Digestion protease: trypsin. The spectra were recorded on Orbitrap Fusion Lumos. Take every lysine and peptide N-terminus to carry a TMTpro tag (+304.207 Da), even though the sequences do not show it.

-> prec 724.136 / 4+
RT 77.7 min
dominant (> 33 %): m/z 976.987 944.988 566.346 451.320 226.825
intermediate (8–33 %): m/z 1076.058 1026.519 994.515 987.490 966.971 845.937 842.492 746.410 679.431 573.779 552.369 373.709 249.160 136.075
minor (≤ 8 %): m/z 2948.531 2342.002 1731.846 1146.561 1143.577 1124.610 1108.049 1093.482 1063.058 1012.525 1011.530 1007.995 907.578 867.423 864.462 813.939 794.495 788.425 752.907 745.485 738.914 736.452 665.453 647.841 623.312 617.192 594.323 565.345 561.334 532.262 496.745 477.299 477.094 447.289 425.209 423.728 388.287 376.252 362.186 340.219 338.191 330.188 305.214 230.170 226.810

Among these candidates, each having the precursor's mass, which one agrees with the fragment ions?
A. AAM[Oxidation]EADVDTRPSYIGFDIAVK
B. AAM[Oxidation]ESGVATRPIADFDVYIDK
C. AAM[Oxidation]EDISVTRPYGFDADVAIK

B
Count of matched b and y ions: 4 for A, 16 for B and 5 for C.

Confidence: 99%
Labelled peaks:
976.987 b16(2+)
566.346 y2
451.320 y1
1026.519 b17(2+)
136.075 imm(Y)
679.431 y3
845.937 b14(2+)
842.492 y4
376.252 b1
1108.049 b18(2+)
867.423 b6
788.425 b13(2+)
647.841 b10(2+)
305.214 intact tag
447.289 b2
752.907 b12(2+)
340.219 y3(2+)
594.323 b3
Probably co-isolated: AGQNAMDATVLEITK [z=3] - y2 552.369, b3 561.334, y3 665.453, b5 746.410, y4 794.495, y5 907.578